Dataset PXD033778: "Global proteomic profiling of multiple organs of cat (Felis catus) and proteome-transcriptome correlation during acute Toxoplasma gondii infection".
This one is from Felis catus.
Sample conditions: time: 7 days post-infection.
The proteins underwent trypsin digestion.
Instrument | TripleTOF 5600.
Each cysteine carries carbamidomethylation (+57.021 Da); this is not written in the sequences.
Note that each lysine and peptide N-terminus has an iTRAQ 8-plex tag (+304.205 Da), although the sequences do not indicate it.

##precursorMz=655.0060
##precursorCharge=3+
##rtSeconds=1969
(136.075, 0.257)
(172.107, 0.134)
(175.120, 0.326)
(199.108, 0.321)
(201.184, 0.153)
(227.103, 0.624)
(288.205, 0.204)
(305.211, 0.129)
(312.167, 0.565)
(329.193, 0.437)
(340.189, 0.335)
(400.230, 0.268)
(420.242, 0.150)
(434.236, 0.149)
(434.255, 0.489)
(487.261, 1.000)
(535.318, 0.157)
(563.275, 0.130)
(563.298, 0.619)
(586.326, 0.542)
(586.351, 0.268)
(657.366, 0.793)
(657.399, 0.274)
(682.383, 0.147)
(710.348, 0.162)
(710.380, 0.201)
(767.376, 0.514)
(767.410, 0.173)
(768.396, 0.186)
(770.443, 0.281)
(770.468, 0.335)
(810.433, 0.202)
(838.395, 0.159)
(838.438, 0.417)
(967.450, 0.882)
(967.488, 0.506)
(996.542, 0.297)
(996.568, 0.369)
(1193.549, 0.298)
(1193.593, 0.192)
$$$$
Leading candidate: EEFGAEPELAVSAPGR
Certainty: 99%
Close rivals: none close
Modifications: only the fixed ones
Elemental formula: C79[13C]7H135N22[15N]O29
Precursor error: -2.0 ppm
Share of listed intensity explained: 71%
Backbone bonds with an ion: 13 of 15
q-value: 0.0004
From protein: Galactokinase 1 (GALK1, A0ABI8ADP9)
Residues: 175-190
Organism: Felis catus
Peaks accounted for:
y(1)	175.120
y(3)	329.193
y(4)	400.230
y(5)	487.261
y(6)	586.326
y(7)	657.366
y(8)	770.443
y(10)	996.542
b(1)	434.255
b(2)	563.298
b(3)	710.380
b(4)	767.376
b(5)	838.438
b(6)	967.450
b(8)	1193.549
y(3)-NH3	312.167
a(3)	682.383
a(5)	810.433
int. EP-CO	199.108
int. EP	227.103
int. PEL	340.189
whole tag	305.211